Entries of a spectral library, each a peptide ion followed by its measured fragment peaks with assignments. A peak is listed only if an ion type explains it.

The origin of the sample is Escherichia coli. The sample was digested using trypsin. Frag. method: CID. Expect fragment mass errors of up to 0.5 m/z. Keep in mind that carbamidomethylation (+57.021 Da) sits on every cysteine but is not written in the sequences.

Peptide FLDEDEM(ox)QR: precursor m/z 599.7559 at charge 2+
233.1 21 a2+
261.1 15 b2+
303.1 4 y2+
376.0 12 b3+
450.2 9 y3+
505.1 7 b4+
526.3 13 y8++
579.1 14 y4+
580.0 5 y4+ iso1
590.5 58 prec-H2O++
620.2 5 b5+
694.2 24 y5+
695.2 5 y5+ iso1
805.2 7 y6-H2O+
823.2 16 y6+
896.2 4 b7+
938.2 100 y7+
939.3 25 y7+ iso1
Estimated confidence: secure

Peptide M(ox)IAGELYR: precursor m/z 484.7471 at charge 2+
175.1 5 y1+
233.1 29 a2+
261.1 21 b2+
332.1 31 b3+
338.1 8 y2+
371.1 6 b4-H2O+
451.2 13 y3+
475.3 100 prec-H2O++
580.2 6 y4+
637.2 76 y5+
638.2 22 y5+ iso1
708.3 99 y6+
709.2 28 y6+ iso1
821.3 5 y7+
Estimated confidence: secure

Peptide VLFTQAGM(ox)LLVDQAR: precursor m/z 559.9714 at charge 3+
294.7 7 y5++
374.1 6 y3+
407.7 20 y7++
443.1 7 b4-H2O+
461.1 7 b4+
489.1 58 y4+
490.0 17 y4+ iso1
509.7 6 y9++
545.8 100 b10++
554.2 12 prec-H2O+++
588.2 86 y5+
595.2 42 b11++
660.0 10 y12++
701.3 12 y6+
733.4 21 y13++
752.5 9 b14++
864.4 12 b8+
977.4 34 b9+
978.4 16 b9+ iso1
1090.4 11 b10+
Estimated confidence: secure

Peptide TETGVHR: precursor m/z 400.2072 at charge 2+
175.1 5 y1+
203.1 19 a2+
231.1 28 b2+
276.2 13 y5-H2O++
285.1 17 y5++
312.2 9 y2+
332.0 6 b3+
371.1 3 b4-H2O+
391.3 100 prec-H2O++
394.2 5 y3-NH3+
411.2 3 y3+
468.1 19 y4+
469.2 4 y4+ iso1
569.2 85 y5+
570.2 22 y5+ iso1
625.2 4 b6+
Estimated confidence: secure